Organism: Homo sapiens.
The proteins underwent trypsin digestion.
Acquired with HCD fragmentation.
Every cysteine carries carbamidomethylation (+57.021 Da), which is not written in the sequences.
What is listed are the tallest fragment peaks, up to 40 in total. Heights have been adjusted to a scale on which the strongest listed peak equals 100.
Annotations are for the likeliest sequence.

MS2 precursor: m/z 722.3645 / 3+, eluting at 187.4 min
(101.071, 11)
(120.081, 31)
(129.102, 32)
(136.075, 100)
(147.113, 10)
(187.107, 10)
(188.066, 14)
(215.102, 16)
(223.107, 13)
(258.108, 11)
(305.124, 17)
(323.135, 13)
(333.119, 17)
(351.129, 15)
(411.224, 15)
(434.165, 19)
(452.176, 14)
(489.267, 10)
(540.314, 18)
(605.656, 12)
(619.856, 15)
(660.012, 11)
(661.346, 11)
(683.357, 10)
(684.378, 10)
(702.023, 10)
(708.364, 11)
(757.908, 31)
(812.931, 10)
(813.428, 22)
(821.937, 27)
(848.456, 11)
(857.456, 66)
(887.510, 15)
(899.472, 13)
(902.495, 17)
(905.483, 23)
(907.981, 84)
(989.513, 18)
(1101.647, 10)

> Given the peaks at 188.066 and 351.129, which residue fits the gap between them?
The separation is 163.063, consistent with tyrosine (Y) at residue mass 163.063.

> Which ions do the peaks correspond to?
Imm-Q at 101.071; Imm-F at 120.081; y1-H2O at 129.102; Imm-Y at 136.075; y1 at 147.113; b2 at 188.066; a3 at 323.135; b3-H2O at 333.119; b3 at 351.129; b4-H2O at 434.165; b4 at 452.176; y15+++ at 605.656; y10++ at 619.856; y16+++ at 660.012; y5 at 661.346; y11++ at 684.378; y12++ at 757.908; y13-H2O++ at 812.931; y13-NH3++ at 813.428; y13++ at 821.937; y14-H2O++ at 848.456; y14++ at 857.456; y7 at 887.510; y15-NH3++ at 899.472; y15++ at 907.981; y16++ at 989.513; y9 at 1101.647

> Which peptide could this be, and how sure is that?
[Carbamyl]-GSYTAQFEHTILLRPTCK
Estimated probability: 99%
Could also be: none in contention